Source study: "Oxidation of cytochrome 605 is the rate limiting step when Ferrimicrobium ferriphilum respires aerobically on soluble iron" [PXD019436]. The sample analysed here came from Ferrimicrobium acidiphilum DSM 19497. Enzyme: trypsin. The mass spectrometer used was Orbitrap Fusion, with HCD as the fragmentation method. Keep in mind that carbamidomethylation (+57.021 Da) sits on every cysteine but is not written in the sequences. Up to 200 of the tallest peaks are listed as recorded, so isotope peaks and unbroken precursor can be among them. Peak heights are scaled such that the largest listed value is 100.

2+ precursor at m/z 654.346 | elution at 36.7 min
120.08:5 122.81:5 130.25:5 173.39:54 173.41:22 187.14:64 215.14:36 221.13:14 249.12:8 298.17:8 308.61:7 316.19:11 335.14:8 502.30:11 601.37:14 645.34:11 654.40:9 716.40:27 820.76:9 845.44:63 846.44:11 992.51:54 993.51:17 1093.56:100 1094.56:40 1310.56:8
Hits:
1. TLTFEDVDLVR (confidence 99%)
Calculated mass: 1306.6769 Da | Cleavages seen: 6 of 10 | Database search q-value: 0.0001 | Protein match: 1-deoxy-D-xylulose 5-phosphate reductoisomerase (dxr, A0A0D8FWS6) | Location: 289-299 | Precursor neutral mass: 1306.677 Da
Assigned peaks: 120.08 imm F | 187.14 a2 | 215.14 b2 | 221.13 internal TF-CO | 249.12 internal TF | 298.17 b3-H2O | 316.19 b3 | 502.30 y4 | 601.37 y5 | 645.34 parent-H2O++ | 716.40 y6 | 845.44 y7 | 846.44 y7 iso1 | 992.51 y8 | 993.51 y8 iso1 | 1093.56 y9 | 1094.56 y9 iso1